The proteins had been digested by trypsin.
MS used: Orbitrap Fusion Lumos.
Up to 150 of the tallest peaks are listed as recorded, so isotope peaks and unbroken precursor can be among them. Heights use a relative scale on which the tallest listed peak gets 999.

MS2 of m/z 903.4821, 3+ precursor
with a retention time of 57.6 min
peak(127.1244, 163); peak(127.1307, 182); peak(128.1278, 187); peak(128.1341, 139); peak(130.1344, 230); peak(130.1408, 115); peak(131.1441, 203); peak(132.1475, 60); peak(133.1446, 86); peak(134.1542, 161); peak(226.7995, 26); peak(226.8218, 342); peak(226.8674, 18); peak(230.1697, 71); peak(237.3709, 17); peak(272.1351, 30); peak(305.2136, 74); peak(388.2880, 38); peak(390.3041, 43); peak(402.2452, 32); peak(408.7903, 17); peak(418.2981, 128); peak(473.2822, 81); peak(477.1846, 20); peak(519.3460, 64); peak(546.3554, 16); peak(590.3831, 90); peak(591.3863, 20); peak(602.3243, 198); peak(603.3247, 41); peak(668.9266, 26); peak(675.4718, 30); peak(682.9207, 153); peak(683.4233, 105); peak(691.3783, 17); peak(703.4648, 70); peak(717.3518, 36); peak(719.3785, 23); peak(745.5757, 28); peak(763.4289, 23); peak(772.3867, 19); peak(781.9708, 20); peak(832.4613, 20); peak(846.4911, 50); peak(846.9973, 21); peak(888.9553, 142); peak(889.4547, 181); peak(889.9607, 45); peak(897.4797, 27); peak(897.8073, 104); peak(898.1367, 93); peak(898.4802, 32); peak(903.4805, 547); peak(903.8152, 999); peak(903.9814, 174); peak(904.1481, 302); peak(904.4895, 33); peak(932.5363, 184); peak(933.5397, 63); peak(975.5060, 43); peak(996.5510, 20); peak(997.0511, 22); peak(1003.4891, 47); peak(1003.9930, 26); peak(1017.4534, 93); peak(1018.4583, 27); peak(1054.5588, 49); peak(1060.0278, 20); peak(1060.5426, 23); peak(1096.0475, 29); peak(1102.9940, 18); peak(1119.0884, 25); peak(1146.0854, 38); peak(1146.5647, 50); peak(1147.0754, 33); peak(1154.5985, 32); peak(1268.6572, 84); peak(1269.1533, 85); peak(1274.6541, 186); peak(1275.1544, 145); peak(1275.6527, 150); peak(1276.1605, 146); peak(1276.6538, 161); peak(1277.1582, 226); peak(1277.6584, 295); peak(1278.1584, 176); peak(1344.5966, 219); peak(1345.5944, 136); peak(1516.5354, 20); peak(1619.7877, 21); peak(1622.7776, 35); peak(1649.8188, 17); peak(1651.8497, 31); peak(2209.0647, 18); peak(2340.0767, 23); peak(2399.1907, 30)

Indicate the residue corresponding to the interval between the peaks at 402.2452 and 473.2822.
A difference of 71.0370 is observed; it matches alanine (A), residue mass 71.0371.

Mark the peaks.
402.2452  y3 +LNR
473.2822  y4 +A
602.3243  y5 +E
717.3518  y6 +D
1017.4534  y9 +GNE
1344.5966  y12 +PTE
888.9553  y13^2 +K(+304.21)
1003.4891  y15^2 +ND
1060.0278  y16^2 +I
418.2981  b1 +(+304.21)-L
519.3460  b2 +T
590.3831  b3 +A
703.4648  b4 +I
932.5363  b6 +ND
682.9207  b7^2 +K(+304.21)
781.9708  b9^2 +PT
846.4911  b10^2 +E
996.5510  b13^2 +GNE
272.1351  y2-NH3
390.3041  a1
675.4718  a4
897.4797  precursor-H2O^3
897.8073  precursor-NH3^3
903.4805  precursor^3
305.2136  intact tag
127.1244  reporter ion
127.1307  reporter ion
128.1278  reporter ion
128.1341  reporter ion
130.1344  reporter ion
130.1408  reporter ion
131.1441  reporter ion
132.1475  reporter ion
133.1446  reporter ion
134.1542  reporter ion
591.3863  b3 iso1
603.3247  y5 iso1
683.4233  b7^2 iso1
846.9973  b10^2 iso1
889.4547  y13^2 iso1
889.9607  y13^2 iso2
898.1367  precursor-NH3^3 iso1
903.8152  precursor^3 iso1
904.1481  precursor^3 iso2
904.4895  precursor^3 iso3
933.5397  b6 iso1
997.0511  b13^2 iso1
1003.9930  y15^2 iso1
1018.4583  y9 iso1
1345.5944  y12 iso1

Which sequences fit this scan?
* (+304.21)-LTAINDK(+304.21)PTEGNEDEALNR: 0.99